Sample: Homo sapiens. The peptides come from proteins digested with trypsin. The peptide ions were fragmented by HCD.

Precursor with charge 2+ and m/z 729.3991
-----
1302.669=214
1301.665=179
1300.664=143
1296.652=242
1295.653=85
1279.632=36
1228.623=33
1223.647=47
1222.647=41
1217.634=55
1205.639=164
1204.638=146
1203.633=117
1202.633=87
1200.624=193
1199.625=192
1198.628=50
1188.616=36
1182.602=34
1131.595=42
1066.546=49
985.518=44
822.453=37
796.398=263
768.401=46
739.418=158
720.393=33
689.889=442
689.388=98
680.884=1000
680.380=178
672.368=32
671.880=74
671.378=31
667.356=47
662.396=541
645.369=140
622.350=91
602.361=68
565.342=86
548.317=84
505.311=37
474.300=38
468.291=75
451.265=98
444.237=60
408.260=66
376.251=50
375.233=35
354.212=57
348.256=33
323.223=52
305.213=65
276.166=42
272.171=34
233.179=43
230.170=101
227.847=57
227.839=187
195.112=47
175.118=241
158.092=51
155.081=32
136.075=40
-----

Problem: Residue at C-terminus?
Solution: Arginine [R].

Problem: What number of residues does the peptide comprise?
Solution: A total of 11 residues.

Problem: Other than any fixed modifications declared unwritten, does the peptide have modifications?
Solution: Yes. The peptide carries the following: a TMTpro tag on the N-terminus.

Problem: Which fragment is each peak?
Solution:
* 175.118 = y1 +R
* 468.291 = y4 +PPV
* 565.342 = y5 +P
* 662.396 = y6 +P
* 1066.546 = y10
* 667.356 = b4
* 796.398 = b5 +E
* 158.092 = y1-NH3
* 354.212 = y3-NH3
* 451.265 = y4-NH3
* 548.317 = y5-NH3
* 645.369 = y6-NH3
* 768.401 = a5
* 720.393 = parent-H2O++
* 305.213 = whole tag

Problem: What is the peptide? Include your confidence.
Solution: [TMTpro]-SSSTEPPPPVR
Est. probability: 0.99
Other candidates: nothing close